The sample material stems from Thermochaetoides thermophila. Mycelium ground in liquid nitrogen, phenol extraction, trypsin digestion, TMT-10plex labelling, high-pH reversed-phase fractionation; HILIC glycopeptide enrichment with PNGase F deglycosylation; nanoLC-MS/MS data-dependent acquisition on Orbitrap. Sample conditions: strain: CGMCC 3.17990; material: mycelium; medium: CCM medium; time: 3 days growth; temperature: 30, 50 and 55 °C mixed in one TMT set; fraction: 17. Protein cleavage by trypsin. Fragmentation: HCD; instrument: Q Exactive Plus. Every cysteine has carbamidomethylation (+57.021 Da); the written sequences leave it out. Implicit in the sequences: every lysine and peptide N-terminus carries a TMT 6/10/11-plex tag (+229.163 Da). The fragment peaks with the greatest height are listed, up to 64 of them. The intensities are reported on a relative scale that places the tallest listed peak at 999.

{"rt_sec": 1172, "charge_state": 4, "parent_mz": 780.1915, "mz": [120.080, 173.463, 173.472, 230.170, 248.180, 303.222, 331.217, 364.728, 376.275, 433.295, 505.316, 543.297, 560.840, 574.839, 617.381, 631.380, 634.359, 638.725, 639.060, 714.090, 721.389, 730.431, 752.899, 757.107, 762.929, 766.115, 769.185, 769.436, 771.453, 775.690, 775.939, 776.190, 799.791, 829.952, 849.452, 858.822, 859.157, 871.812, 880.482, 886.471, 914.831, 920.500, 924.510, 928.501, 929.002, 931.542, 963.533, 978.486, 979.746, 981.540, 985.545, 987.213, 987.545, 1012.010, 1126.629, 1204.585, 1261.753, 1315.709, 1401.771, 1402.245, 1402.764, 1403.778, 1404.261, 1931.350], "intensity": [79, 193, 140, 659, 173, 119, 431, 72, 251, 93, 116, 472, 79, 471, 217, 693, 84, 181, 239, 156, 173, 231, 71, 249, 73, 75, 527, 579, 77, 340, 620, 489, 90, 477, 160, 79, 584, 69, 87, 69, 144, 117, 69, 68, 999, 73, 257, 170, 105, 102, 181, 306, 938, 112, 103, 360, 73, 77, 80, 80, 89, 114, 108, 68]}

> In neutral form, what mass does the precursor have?
Neutral mass = 4 × (m/z − 1.00728) = 3116.737 Da.

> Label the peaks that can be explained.
F immonium: 120.08
cleaved tag: 230.17
a1: 303.22
b1: 331.22
y1: 376.28
y2: 505.32
b3: 543.30
b6²⁺: 574.84
b7²⁺: 631.38
y3: 634.36
b11³⁺: 638.73
b11³⁺ isotope: 639.06
b13³⁺: 714.09
y4: 721.39
b9²⁺: 730.43
b14³⁺: 757.11
prec-H2O⁴⁺: 775.69
prec-NH3⁴⁺: 775.94
prec-NH3⁴⁺ isotope: 776.19
b15³⁺: 799.79
y10²⁺: 829.95
y5: 849.45
y16³⁺: 859.16
b17³⁺: 871.81
y11²⁺: 880.48
b18³⁺: 914.83
y12²⁺: 929.00
int(PDTFKL): 931.54
y6: 978.49
y13²⁺: 985.55
y8: 1204.59
b7: 1261.75

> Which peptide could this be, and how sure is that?
1) TPDTFKLPTPKPEEQSEEK (99%)

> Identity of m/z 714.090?
Identity of m/z 714.090: b13³⁺ - the first 13 residues (TPDTFKLPTPKPE), charge 3+.

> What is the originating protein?
NADH-ubiquinone oxidoreductase 30.4 kDa subunit-like protein (CTHT_0043400, G0S8U1, Chaetomium thermophilum), residues 274 to 292.

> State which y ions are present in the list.
y1, y2, y3, y4, y5, y6, y8, y10, y11, y12, y13 and y16.